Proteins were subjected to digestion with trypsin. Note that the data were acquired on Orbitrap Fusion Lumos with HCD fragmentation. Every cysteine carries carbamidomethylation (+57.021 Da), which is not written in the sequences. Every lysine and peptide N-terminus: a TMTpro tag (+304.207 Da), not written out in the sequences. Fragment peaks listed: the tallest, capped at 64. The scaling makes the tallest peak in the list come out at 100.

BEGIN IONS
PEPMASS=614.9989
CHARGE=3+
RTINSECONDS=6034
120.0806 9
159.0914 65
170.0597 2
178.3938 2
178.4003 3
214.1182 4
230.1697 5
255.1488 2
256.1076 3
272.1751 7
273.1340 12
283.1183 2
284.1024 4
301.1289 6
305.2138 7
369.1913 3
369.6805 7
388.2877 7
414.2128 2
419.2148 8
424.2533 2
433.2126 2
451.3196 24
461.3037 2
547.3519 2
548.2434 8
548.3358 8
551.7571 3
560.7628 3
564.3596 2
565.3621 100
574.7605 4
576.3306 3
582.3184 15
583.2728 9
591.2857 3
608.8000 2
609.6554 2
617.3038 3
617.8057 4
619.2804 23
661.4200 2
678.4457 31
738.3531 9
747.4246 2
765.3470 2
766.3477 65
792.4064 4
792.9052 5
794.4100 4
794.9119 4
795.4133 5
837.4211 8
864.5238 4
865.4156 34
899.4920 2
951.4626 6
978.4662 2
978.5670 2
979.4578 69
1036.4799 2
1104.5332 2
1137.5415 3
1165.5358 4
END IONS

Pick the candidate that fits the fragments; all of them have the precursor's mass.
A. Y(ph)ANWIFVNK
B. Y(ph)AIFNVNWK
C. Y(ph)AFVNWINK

Y(ph)AFVNWINK, option C. Matching b and y ions: 4 for A, 3 for B and 11 for C.

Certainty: 99%
Ions assigned:
mz,ion
565.3621,y_2
979.4578,b_5
159.0914,W immonium
766.3477,b_3
865.4156,b_4
678.4457,y_3
451.3196,y_1
619.2804,b_2
273.1340,internal NW-CO
738.3531,a_3
120.0806,F immonium
548.3358,y_2-NH3
837.4211,a_4
548.2434,b_1
305.2138,whole tag
301.1289,internal NW
951.4626,a_5
864.5238,y_4
1165.5358,b_6
214.1182,internal VN
591.2857,a_2
1137.5415,a_6
547.3519,y_2-H2O
661.4200,y_3-NH3
414.2128,internal NWI
978.5670,y_5
424.2533,y_4-NH3^2+